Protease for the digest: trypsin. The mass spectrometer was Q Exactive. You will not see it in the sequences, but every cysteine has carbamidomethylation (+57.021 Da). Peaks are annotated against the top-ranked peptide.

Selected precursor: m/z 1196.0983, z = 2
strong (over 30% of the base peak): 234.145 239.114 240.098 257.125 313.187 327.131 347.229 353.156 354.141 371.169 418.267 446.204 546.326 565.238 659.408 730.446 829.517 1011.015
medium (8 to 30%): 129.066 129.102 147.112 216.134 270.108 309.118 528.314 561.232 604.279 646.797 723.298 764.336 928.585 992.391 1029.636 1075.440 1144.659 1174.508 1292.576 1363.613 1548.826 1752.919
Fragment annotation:
129.10 → y1-H2O
147.11 → y1
216.13 → y2-H2O
234.15 → y2
239.11 → b2-H2O
240.10 → b2-NH3
257.13 → b2
313.19 → int ALQ
347.23 → y3
353.16 → b3-H2O
354.14 → b3-NH3
371.17 → b3
418.27 → y4
528.31 → y5-H2O
546.33 → y5
565.24 → b5-NH3
659.41 → y6
730.45 → y7
829.52 → y8
928.59 → y9
1011.02 → y20++
1029.64 → y10
1144.66 → y11
1548.83 → y15
1752.92 → y17
Candidate peptides:
  QQNPNGGFSSTQ[Deamidated]DTVVALQALSK [moderate]
  QQNPN[Deamidated]GGFSSTQDTVVALQALSK [very low]
The site of the modification is ambiguous.
Measured neutral mass: 2390.182 Da